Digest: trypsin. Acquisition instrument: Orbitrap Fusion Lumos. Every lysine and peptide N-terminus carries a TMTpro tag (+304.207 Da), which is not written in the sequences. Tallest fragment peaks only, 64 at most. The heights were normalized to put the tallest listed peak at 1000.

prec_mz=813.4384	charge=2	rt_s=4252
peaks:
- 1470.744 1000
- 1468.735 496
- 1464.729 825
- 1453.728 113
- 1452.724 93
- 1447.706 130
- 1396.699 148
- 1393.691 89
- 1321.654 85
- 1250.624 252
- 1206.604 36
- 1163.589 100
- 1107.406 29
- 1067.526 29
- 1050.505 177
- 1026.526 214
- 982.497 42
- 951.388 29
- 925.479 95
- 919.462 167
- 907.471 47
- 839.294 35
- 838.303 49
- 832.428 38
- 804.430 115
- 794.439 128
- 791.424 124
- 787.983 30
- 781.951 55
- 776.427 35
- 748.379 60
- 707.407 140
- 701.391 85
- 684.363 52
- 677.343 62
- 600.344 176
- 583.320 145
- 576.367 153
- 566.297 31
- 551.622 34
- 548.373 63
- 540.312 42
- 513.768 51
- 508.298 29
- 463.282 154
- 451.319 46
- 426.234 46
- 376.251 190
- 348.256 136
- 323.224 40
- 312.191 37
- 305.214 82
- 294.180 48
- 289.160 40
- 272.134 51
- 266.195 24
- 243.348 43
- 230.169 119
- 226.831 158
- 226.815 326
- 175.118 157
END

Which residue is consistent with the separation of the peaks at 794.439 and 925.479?
Taking the difference yields 131.040, in agreement with methionine (M), residue mass 131.040.

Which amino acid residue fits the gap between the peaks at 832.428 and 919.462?
That is a gap of 87.034, so it matches serine (S) (residue mass 87.032).

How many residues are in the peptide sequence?
Residues: 12.

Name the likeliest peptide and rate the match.
ASLMSMTPTLNR
Match probability: 99%

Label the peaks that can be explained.
175.118 = y1; 272.134 = y2-NH3; 289.160 = y2; 294.180 = int(PTL-H2O); 305.214 = tag ion; 312.191 = int(PTL); 348.256 = a1; 376.251 = b1; 426.234 = int(PTLN); 463.282 = b2; 548.373 = a3; 576.367 = b3; 583.320 = y5-NH3; 600.344 = y5; 684.363 = y6-NH3; 701.391 = y6; 707.407 = b4; 776.427 = b5-H2O; 794.439 = b5; 804.430 = precursor-H2O++; 832.428 = y7; 907.471 = b6-H2O; 919.462 = y8; 925.479 = b6; 1026.526 = b7; 1050.505 = y9; 1163.589 = y10; 1206.604 = b9-H2O; 1250.624 = y11

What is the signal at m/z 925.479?
Identity of m/z 925.479: b6 - the first 6 residues (ASLMSM), charge 1+.

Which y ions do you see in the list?
y1, y2, y5, y6, y7, y8, y9, y10 and y11.

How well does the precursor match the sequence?
The calculated value is m/z 813.4373, and the resulting error is +1.3 ppm.